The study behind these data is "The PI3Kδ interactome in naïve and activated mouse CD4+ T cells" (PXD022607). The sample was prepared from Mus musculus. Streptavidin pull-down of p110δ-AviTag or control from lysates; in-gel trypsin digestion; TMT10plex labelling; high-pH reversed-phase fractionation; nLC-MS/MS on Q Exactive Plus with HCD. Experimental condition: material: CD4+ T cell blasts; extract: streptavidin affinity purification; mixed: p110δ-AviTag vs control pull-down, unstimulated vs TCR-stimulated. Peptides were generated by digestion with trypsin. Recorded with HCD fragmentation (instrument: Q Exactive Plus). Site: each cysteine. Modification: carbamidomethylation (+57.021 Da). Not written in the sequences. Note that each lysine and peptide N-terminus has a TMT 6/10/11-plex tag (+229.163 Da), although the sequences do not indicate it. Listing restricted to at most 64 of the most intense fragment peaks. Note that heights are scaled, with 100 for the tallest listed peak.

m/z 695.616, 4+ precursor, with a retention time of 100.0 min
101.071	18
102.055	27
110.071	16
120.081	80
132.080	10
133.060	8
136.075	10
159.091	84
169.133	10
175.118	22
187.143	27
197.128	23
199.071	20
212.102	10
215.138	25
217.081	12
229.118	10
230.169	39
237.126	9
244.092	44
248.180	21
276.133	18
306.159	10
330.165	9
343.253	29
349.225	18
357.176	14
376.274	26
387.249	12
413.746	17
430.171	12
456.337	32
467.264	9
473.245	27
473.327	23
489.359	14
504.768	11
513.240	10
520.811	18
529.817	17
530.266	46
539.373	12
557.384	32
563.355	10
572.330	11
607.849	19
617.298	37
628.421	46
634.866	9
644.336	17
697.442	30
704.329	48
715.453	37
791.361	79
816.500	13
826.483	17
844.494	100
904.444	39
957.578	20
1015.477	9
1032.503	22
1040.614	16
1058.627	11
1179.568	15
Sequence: LLTASELTLDQWFQLSSSGPNSR
Confidence: near certain
Elemental formula: C120[13C]4H196N31[15N]O40; Theoretical neutral mass: 2778.4391 Da; Explained intensity: 80%; Backbone bonds with an ion: 17 of 22; Protein match: Extended synaptotagmin-1 (Esyt1, Q3U7R1); Species: Mus musculus; Precursor neutral mass: 2778.435 Da; Stretches of unproven order: L9-W12, P20-S22
Annotated peaks: 175.118 [y1], 473.245 [y4], 237.126 [y4²⁺], 530.266 [y5], 617.298 [y6], 704.329 [y7], 791.361 [y8], 904.444 [y9], 1032.503 [y10], 1179.568 [y11], 343.253 [b1], 456.337 [b2], 557.384 [b3], 628.421 [b4], 715.453 [b5], 844.494 [b6], 957.578 [b7], 1058.627 [b8], 513.240 [y5-NH3], 1015.477 [y10-NH3], 539.373 [b3-H2O], 697.442 [b5-H2O], 826.483 [b6-H2O], 1040.614 [b8-H2O], 816.500 [a6], 187.143 [LT-CO internal], 197.128 [LT-H2O internal], 199.071 [SE-H2O internal], 212.102 [PN internal], 215.138 [LT internal], 217.081 [SE internal], 229.118 [LD internal], 244.092 [DQ internal], 276.133 [FQ internal], 330.165 [SEL internal], 357.176 [LDQ internal], 430.171 [DQW internal], 101.071 [imm(Q)], 102.055 [imm(E)], 120.081 [imm(F)], 159.091 [imm(W)], 230.169 [whole tag]